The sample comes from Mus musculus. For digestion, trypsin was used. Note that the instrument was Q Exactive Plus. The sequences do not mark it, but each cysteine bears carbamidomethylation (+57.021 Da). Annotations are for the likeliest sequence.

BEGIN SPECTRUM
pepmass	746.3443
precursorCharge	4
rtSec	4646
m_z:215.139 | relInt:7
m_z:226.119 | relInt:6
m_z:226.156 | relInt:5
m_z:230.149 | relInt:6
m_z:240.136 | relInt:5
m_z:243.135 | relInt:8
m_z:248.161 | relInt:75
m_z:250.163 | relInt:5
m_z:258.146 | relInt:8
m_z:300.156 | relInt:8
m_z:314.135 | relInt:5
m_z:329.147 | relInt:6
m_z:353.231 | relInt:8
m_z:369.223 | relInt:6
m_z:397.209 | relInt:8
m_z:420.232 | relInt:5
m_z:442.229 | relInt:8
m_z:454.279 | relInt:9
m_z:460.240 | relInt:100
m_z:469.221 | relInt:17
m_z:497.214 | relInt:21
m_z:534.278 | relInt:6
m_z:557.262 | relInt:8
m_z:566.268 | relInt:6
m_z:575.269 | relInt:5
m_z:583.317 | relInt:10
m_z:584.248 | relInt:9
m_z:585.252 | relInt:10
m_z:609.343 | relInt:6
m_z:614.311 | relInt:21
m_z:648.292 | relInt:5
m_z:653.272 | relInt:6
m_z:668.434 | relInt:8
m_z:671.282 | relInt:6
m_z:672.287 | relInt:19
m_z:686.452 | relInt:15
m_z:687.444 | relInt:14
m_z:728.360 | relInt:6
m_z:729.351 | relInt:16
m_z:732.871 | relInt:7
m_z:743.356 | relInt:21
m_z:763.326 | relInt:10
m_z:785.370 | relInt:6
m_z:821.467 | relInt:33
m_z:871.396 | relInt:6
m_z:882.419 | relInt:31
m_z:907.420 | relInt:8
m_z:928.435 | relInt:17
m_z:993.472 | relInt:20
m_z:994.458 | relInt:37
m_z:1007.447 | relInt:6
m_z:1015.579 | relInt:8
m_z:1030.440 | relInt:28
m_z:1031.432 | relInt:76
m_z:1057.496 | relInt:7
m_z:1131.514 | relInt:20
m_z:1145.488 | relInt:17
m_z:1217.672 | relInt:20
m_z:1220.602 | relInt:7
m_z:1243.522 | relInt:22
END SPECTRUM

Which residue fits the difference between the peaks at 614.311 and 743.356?
The observed gap, 129.045, agrees with the residue mass of glutamate (E), 129.043.

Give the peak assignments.
420.232 [y3 +CIK]; 534.278 [y4 +N]; 785.370 [y6 +NH]; 882.419 [y7 +P]; 732.871 [y12++]; 353.231 [b3 +RPV]; 454.279 [b4 +T]; 614.311 [b5 +C]; 743.356 [b6 +E]; 928.435 [b8 +QG]; 1145.488 [b10 +CG]

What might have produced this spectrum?
RPVTCEQGCGLEMPKDELPNHNCIK
Certainty: 0.99
Not ruled out: none close